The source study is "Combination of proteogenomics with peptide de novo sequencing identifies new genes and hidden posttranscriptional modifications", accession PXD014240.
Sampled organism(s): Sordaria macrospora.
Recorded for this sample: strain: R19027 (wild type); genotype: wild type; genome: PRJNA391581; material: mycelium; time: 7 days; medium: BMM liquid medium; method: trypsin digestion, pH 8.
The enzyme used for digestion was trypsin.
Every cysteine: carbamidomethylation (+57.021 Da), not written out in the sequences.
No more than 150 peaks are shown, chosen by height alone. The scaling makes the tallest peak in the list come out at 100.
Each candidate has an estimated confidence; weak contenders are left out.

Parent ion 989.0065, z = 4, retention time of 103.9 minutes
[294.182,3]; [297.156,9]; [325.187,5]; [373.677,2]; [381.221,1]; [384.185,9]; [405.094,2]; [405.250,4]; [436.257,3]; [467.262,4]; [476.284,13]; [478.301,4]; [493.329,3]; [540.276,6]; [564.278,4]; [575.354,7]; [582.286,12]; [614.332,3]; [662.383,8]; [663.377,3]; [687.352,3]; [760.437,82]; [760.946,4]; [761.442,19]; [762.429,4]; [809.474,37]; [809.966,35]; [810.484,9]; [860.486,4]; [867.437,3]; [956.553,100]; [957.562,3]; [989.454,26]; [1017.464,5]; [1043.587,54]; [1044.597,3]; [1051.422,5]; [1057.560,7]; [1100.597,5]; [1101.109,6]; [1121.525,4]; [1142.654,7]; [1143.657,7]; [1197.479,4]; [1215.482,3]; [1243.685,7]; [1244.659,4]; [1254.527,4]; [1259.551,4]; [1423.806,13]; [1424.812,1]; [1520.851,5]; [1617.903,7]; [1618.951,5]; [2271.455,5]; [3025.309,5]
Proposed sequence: SMSGQTFDDVFGPSLNAPAQSPTPPPLAVSPVPQVAAFK [fairly confident]
Molecular formula: C179H274N44O55S
Mass error: +6.4 ppm
Explained intensity: 72%
Source protein: EDE1 protein (SMACR_08160, A0A8S8ZCT8)
Protein positions: 760-798
Species: Sordaria macrospora
Stretches of unproven order: S1-F11, G12-T23, P26-A28, P31-V32, Q34-V35, F38-K39
Ion assignments:
294.182: y2
297.156: internal PAQ
325.187: internal VPQ
384.185: internal PAQS
405.250: internal PPPL
436.257: y4
467.262: internal PQVAA
476.284: internal PPPLA
478.301: internal PPLAV
575.354: internal PPPLAV
582.286: internal PAQSPT
614.332: internal PQVAAF
663.377: y6
760.437: y7
761.442: y7+i
809.474: y16²⁺
956.553: y9
957.562: y9+i
1043.587: y10
1044.597: y10+i
1051.422: b10-NH3
1142.654: y11
1143.657: y11+i
1197.479: b11-H2O
1215.482: b11
1254.527: b12-H2O
1423.806: y14
1424.812: y14+i
1520.851: y15
1617.903: y16